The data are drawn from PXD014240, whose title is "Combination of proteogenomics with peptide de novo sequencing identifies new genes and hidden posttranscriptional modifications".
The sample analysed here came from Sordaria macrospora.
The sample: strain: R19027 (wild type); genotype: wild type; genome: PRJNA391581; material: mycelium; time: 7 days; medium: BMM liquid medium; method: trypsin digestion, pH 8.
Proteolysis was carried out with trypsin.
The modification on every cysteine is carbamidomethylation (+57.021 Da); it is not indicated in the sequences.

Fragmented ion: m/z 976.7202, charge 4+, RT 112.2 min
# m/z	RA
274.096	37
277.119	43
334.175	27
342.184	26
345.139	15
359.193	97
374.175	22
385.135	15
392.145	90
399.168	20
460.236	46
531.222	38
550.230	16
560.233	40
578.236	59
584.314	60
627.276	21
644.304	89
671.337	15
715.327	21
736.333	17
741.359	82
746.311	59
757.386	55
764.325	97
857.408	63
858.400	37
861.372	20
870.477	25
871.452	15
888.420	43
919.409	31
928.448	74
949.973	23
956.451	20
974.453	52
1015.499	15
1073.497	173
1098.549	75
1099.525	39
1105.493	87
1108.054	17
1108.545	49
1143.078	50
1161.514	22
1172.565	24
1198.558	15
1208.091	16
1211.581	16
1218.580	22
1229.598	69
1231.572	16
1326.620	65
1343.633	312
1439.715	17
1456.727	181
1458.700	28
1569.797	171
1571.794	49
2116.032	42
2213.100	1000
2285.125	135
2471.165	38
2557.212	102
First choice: SVFEDWPLMLESGEAPSMTNILINGVGQFGSHTPDK, 99%
Mods: none | Calculated mass: 3902.8495 Da | Matched intensity: 79% | Cleavages seen: 20 of 35 | Protein match: Multicopper oxidase (SMACR_03042, A0A8S8ZTW7) | Residues: 304-339 | Organism: Sordaria macrospora | Precursor neutral mass: 3902.852 Da
Assignments:
| m/z | ion |
|---|---|
| 277.119 | FE internal |
| 334.175 | b3 |
| 342.184 | PLM internal |
| 345.139 | SGEA internal |
| 359.193 | y3 |
| 374.175 | MLE internal |
| 392.145 | FED internal |
| 399.168 | DWP internal |
| 460.236 | y4 |
| 531.222 | PSMTN internal |
| 560.233 | b5-H2O |
| 578.236 | b5 |
| 584.314 | PLMLE internal |
| 644.304 | PSMTNI internal |
| 671.337 | PLMLES internal |
| 741.359 | y7 |
| 746.311 | b6-H2O |
| 764.325 | b6 |
| 861.372 | b7 |
| 888.420 | y8 |
| 956.451 | b8-H2O |
| 974.453 | b8 |
| 1073.497 | y10 |
| 1098.549 | y21-NH3^2+ |
| 1105.493 | b9 |
| 1172.565 | y11 |
| 1198.558 | y23-NH3^2+ |
| 1211.581 | y12-H2O |
| 1218.580 | b10 |
| 1229.598 | y12 |
| 1326.620 | y13-NH3 |
| 1343.633 | y13 |
| 1439.715 | y14-NH3 |
| 1456.727 | y14 |
| 1569.797 | y15 |
| 2116.032 | y20 |
| 2213.100 | y21 |
| 2557.212 | y25 |